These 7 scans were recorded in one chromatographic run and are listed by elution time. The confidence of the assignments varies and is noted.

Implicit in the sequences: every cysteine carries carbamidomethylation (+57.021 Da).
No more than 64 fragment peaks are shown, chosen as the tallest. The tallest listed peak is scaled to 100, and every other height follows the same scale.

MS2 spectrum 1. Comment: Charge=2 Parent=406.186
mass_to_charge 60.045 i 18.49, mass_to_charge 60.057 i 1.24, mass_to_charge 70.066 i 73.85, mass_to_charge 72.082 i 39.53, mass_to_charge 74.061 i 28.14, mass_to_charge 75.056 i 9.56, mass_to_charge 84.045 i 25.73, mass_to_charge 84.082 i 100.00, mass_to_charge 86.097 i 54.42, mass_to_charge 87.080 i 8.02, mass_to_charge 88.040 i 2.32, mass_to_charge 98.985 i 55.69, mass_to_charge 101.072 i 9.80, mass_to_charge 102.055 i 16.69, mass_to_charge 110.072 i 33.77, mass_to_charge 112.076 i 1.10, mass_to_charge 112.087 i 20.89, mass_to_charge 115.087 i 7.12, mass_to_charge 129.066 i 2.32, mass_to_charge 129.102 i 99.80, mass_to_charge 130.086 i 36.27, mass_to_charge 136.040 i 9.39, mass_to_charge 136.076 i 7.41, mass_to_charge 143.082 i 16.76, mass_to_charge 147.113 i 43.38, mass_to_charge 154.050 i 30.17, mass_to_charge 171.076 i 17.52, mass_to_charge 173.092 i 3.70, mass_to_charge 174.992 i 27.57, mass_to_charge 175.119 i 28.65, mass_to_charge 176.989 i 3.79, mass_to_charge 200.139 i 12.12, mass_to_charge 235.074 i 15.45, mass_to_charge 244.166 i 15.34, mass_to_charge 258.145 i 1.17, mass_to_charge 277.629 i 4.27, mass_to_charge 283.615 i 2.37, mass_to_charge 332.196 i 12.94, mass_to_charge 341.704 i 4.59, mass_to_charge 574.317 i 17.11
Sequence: no peptide assigned

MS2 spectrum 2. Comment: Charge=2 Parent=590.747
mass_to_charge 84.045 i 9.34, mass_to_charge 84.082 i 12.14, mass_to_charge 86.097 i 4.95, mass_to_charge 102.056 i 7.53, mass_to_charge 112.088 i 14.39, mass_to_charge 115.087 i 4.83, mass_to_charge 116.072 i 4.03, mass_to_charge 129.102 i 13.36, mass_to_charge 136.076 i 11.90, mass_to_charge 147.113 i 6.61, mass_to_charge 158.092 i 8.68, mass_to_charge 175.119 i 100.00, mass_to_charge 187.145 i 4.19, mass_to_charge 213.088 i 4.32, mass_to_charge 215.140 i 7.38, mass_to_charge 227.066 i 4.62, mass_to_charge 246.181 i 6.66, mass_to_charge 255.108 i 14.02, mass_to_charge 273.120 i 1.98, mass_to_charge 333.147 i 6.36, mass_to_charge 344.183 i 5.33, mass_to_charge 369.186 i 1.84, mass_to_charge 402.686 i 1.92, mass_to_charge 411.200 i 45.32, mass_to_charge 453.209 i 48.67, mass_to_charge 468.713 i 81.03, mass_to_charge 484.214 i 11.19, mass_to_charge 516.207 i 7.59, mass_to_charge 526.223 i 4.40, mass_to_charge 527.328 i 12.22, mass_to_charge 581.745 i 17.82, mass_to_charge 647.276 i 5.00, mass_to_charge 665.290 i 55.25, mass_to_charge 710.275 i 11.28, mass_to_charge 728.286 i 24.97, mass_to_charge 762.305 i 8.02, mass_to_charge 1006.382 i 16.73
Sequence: EDDRPDYDR
Certainty: very likely, 95%
PTMs: none
Bonds covered: 6 of 8
Identified fragments:
- E-H2O immonium, 84.045
- a1, 102.056
- R-NH3 immonium, 112.088
- Y immonium, 136.076
- y1-NH3, 158.092
- y1, 175.119
- PD internal, 213.088
- b2-H2O, 227.066
- y2-NH3, 273.120
- y5²⁺, 333.147
- DRP internal, 369.186
- y6-NH3²⁺, 402.686
- y6²⁺, 411.200
- y3, 453.209
- y7²⁺, 468.713
- DDRP internal, 484.214
- b4, 516.207
- y8²⁺, 526.223
- precursor-H2O²⁺, 581.745
- y5-H2O, 647.276
- y5, 665.290
- b6-H2O, 710.275
- b6, 728.286
- b8, 1006.382

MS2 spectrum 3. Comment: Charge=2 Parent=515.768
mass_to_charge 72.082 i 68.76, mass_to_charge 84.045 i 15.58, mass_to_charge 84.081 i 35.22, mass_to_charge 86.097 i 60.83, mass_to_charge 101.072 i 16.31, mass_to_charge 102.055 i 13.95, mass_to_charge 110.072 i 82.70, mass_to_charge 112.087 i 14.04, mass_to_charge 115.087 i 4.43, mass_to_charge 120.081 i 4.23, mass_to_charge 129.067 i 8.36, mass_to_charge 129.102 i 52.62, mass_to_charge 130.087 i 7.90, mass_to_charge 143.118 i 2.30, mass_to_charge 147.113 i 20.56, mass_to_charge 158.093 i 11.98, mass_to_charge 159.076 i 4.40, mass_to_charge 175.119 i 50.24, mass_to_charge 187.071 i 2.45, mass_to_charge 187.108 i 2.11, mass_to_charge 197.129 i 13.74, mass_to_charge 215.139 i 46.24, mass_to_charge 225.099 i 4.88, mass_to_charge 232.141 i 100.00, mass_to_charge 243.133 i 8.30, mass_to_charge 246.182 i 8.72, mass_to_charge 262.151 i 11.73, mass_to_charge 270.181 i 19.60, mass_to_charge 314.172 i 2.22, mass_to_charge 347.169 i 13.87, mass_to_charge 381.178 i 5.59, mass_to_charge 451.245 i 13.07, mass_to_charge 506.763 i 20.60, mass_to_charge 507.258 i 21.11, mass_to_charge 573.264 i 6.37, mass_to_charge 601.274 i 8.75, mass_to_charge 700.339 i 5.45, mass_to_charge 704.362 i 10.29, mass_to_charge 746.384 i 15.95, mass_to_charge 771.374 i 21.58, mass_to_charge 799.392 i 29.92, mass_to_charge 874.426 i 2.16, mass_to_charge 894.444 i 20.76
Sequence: ELAVRDDGR
Certainty: very likely, 85%
PTMs: none
Bonds covered: 6 of 8
Identified fragments:
- V immonium, 72.082
- E-H2O immonium, 84.045
- L/I immonium, 86.097
- a1, 102.055
- R-NH3 immonium, 112.087
- y1-NH3, 158.093
- y1, 175.119
- a2, 215.139
- y2, 232.141
- b2, 243.133
- b3, 314.172
- y3, 347.169
- y8²⁺, 451.245
- precursor-H2O²⁺, 506.763
- precursor-NH3²⁺, 507.258
- y5-NH3, 601.274
- y6-NH3, 700.339
- y7-NH3, 771.374
- b7, 799.392

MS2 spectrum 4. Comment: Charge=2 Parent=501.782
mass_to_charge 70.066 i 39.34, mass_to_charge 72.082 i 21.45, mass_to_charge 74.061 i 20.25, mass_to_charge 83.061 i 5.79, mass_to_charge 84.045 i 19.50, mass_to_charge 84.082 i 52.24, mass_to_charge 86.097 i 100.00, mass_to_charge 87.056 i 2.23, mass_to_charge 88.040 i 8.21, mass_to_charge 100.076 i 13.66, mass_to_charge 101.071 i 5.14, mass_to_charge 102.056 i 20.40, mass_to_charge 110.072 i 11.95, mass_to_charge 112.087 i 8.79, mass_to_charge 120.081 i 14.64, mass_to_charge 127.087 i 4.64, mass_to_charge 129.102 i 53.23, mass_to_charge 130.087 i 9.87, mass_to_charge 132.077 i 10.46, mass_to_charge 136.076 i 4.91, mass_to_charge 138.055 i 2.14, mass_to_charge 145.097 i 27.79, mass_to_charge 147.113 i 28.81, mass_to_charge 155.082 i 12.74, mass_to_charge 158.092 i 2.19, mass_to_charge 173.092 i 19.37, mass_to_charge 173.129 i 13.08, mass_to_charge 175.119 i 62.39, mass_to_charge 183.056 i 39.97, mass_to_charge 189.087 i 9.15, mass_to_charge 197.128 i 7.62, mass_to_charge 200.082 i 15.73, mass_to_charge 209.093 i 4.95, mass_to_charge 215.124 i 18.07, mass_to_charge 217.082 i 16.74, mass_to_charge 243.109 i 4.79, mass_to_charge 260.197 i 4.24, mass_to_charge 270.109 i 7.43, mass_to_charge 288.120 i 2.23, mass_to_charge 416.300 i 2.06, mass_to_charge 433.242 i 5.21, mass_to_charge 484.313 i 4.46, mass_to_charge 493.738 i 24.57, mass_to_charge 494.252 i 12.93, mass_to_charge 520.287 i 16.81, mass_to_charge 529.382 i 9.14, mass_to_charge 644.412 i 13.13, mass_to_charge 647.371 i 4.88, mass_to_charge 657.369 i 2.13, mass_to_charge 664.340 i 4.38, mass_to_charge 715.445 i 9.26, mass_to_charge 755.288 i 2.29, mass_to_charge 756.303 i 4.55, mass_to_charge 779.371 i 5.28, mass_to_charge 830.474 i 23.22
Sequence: ATDADILRK
Certainty: very likely, 95%
PTMs: none
Bonds covered: 6 of 8
Identified fragments:
- T immonium, 74.061
- K-NH3 immonium, 84.082
- L/I immonium, 86.097
- D immonium, 88.040
- R-NH3 immonium, 112.087
- y1-H2O, 129.102
- y1-NH3, 130.087
- a2, 145.097
- y1, 147.113
- b2-H2O, 155.082
- b2, 173.092
- b3-H2O, 270.109
- b3, 288.120
- y3, 416.300
- y4, 529.382
- y5, 644.412
- y6, 715.445
- y7, 830.474

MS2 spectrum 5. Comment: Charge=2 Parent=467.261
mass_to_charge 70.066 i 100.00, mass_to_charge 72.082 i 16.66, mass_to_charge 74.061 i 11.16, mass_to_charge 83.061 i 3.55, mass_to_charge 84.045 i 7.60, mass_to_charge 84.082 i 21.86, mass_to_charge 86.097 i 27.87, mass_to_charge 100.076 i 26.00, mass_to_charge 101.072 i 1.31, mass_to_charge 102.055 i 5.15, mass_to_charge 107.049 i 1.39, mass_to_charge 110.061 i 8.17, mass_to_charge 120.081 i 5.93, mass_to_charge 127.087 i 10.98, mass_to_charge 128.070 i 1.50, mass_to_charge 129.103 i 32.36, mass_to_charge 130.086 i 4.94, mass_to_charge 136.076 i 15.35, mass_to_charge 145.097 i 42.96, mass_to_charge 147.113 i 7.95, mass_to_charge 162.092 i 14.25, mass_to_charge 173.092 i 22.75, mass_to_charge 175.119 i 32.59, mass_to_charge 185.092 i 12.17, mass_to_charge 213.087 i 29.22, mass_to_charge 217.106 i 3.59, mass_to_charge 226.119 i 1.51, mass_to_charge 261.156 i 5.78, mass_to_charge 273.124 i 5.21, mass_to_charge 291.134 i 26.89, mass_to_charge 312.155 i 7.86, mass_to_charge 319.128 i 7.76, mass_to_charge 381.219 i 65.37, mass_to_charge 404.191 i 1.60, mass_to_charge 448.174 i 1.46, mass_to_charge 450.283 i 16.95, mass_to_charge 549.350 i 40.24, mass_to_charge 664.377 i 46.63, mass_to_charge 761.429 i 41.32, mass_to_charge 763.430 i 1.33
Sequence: ATPDVFKR
Certainty: very likely, 90%
PTMs: none
Bonds covered: 5 of 7
Identified fragments:
- P immonium, 70.066
- V immonium, 72.082
- T immonium, 74.061
- K-NH3 immonium, 84.082
- F immonium, 120.081
- a2, 145.097
- b2, 173.092
- y1, 175.119
- PD-CO internal, 185.092
- PD internal, 213.087
- PDV internal, 312.155
- y6²⁺, 381.219
- y3, 450.283
- y4, 549.350
- y5, 664.377
- y6, 761.429

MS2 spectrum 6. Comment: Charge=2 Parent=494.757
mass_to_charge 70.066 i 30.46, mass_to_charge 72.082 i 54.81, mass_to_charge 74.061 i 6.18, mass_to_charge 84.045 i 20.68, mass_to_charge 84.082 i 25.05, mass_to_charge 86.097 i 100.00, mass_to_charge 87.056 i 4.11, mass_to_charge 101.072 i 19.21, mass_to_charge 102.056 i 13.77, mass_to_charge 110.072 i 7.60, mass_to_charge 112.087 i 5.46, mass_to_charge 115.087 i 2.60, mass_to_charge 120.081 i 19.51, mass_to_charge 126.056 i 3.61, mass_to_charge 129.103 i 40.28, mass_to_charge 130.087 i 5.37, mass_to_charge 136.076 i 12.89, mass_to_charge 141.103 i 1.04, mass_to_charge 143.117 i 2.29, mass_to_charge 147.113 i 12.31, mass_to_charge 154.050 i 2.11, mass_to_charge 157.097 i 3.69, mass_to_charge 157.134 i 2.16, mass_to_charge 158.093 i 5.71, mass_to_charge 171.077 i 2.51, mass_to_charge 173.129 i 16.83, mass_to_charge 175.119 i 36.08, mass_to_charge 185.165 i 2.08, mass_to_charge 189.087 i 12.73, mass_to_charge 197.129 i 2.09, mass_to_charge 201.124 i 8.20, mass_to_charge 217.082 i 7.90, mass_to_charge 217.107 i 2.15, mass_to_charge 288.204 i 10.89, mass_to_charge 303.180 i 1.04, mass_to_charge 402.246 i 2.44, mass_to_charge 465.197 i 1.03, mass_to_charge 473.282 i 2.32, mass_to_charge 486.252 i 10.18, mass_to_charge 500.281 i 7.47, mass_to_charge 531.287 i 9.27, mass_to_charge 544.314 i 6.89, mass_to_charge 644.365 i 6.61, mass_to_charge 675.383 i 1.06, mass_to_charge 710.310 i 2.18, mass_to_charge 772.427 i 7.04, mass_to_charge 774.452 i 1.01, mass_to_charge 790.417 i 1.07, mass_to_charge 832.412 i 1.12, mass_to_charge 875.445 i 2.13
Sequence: SEQLNEIR
Certainty: likely, 70%
Identified fragments:
- E-H2O immonium, 84.045
- L/I immonium, 86.097
- N immonium, 87.056
- Q immonium, 101.072
- E immonium, 102.056
- R-NH3 immonium, 112.087
- y1-NH3, 158.093
- y1, 175.119
- a2, 189.087
- b2, 217.082
- y2, 288.204
- precursor-NH3²⁺, 486.252
- y4, 531.287
- y5, 644.365
- y6, 772.427

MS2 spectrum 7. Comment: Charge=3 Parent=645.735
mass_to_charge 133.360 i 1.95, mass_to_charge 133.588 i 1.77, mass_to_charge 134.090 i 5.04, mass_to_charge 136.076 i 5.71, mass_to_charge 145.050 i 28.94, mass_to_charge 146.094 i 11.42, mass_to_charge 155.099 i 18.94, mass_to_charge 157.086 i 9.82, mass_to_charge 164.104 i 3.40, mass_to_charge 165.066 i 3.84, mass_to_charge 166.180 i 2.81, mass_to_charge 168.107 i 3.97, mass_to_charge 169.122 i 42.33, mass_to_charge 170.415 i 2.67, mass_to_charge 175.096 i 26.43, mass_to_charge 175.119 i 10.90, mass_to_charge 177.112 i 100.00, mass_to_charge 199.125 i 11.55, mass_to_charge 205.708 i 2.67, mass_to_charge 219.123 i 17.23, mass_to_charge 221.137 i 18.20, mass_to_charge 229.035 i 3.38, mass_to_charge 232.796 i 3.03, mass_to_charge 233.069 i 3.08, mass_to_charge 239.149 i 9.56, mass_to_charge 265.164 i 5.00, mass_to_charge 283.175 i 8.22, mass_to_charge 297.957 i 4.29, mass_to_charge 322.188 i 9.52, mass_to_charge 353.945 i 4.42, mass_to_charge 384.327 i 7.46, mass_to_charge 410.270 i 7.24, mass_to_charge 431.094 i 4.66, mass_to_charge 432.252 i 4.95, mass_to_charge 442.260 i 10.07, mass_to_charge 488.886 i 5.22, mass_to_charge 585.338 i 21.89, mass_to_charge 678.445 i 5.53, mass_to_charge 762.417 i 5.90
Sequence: no reliable match

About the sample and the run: The sample under study is from Leishmania mexicana MHOM/GT/2001/U1103. Conditions of this sample: run type: fraction series; time: promastigote stage; material: deflagellated cell bodies; extract: detergent-soluble (1% octylglucoside supernatant); fraction: gel slice 3. Digestion: trypsin. What were the spectra measured on? Q Exactive.